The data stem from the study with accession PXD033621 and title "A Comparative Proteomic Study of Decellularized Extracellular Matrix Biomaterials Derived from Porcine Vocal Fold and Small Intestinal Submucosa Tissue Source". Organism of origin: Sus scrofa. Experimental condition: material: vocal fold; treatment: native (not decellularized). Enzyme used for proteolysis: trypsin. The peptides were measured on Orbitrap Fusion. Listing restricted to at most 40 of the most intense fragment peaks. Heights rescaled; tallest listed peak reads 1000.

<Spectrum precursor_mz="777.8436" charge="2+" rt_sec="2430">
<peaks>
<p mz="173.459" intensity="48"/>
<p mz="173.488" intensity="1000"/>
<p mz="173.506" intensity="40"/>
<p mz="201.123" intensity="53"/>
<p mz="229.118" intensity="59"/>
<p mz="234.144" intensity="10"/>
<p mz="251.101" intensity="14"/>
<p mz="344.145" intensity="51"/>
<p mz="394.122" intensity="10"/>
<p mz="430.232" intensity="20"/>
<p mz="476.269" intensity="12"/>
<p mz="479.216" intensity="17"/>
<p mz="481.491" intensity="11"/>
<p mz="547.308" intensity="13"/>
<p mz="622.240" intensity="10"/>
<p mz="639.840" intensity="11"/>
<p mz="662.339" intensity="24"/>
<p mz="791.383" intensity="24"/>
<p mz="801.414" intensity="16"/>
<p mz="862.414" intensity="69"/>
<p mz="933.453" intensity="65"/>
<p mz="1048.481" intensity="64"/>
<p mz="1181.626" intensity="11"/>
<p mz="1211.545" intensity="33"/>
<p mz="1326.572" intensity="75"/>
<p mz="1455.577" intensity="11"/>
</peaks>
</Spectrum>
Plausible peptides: {"VEDYDAAEDAELSK": "secure, 99%"}
Backbone bonds with an ion: 10 of 13
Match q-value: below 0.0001
Measured neutral mass: 1553.673 Da
Order not shown by the fragments: V1-E2, E11-L12, S13-K14
Ion assignments: 1326.572 y12, 862.414 y8, 933.453 y9, 1048.481 y10, 229.118 b2, 201.123 a2, 344.145 b3, 1211.545 y11, 791.383 y7, 662.339 y6, 547.308 y5, 476.269 y4, 234.144 y2, 394.122 int DYD, 622.240 b5